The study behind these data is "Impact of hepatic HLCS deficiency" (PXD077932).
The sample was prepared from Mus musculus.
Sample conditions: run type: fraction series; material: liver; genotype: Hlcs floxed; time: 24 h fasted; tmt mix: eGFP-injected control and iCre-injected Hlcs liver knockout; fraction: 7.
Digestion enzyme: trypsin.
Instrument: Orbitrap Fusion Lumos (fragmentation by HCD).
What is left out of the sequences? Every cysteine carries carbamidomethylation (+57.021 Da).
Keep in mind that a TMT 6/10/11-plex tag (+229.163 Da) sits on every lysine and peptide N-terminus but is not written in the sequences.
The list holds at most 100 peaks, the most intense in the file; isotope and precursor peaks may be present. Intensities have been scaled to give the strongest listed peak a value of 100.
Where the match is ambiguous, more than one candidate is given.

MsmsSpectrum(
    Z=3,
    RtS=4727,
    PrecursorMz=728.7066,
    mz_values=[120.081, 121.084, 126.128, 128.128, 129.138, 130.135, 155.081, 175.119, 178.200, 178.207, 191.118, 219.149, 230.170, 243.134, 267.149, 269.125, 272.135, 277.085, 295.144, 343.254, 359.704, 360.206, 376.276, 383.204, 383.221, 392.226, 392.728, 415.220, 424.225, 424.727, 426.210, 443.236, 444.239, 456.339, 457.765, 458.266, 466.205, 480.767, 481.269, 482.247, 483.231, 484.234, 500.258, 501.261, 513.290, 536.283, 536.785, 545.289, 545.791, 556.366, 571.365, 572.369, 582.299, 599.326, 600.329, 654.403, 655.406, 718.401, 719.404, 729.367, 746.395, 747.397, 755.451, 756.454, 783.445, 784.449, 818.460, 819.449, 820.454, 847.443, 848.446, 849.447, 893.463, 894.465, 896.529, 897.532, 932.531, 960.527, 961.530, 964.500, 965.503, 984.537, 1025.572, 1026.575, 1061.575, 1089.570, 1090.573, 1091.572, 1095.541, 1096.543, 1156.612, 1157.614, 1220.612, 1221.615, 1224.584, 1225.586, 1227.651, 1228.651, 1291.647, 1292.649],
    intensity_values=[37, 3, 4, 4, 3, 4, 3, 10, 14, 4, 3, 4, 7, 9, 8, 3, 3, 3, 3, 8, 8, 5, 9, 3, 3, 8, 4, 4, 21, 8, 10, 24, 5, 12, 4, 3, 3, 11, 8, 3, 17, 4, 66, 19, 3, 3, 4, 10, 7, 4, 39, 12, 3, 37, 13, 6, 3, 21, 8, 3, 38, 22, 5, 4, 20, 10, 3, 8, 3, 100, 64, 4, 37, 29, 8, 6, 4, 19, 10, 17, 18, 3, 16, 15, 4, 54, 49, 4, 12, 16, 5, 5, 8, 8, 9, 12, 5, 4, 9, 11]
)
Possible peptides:
1) LLDM[Oxidation]ELEMAFFVGPGNR - 0.99
Mods: oxidation on M4
Monoisotopic mass: 2183.0958 Da
Protein: Fumarylacetoacetase (Fah, P35505)
Assignments: b5 (847.443); y5 (500.258); b5 iso1 (848.446); b7 (1089.570); b7 iso1 (1090.573); b3 (571.365); y7 (746.395); imm F (120.081); y6 (599.326); y8 (893.463); y8 iso1 (894.465); y4 (443.236); y7 iso1 (747.397); b4 (718.401); b5-CH4SO (783.445); b6 (960.527); y5 iso1 (501.261); y9 iso1 (965.503); y5-NH3 (483.231); y9 (964.500); b7-CH4SO (1025.572); y10 iso1 (1096.543); b7-CH4SO iso1 (1026.575); y6 iso1 (600.329); b3 iso1 (572.369); y11 iso1 (1225.586); y10 (1095.541); b2 (456.339); b9 iso1 (1292.649); y4-NH3 (426.210); b6 iso1 (961.530); b5-CH4SO iso1 (784.449); y1 (175.119); b9 (1291.647); y11 (1224.584); int. EL (243.134); b4 iso1 (719.404); b6-CH4SO (896.529); b8 (1220.612); b1 (343.254); int. FF-CO (267.149); a5 (819.449); b8 iso1 (1221.615); intact tag (230.170); b4-CH4SO (654.403); b6-CH4SO iso1 (897.532); b9-CH4SO (1227.651); b8-CH4SO (1156.612); y4 iso1 (444.239); b8-CH4SO iso1 (1157.614); b5 iso2 (849.447); reporter (130.135); y5-NH3 iso1 (484.234); a7 (1061.575); reporter (126.128); b9-CH4SO iso1 (1228.651); reporter (128.128); a6 (932.531); b7 iso2 (1091.572); int. M[Oxidation]E (277.085); int. GP (155.081); y6-NH3 (582.299); b4-CH4SO iso1 (655.406); a5 iso1 (820.454); int. FF (295.144); imm F iso1 (121.084); reporter (129.138); y2-NH3 (272.135); int. PGN (269.125)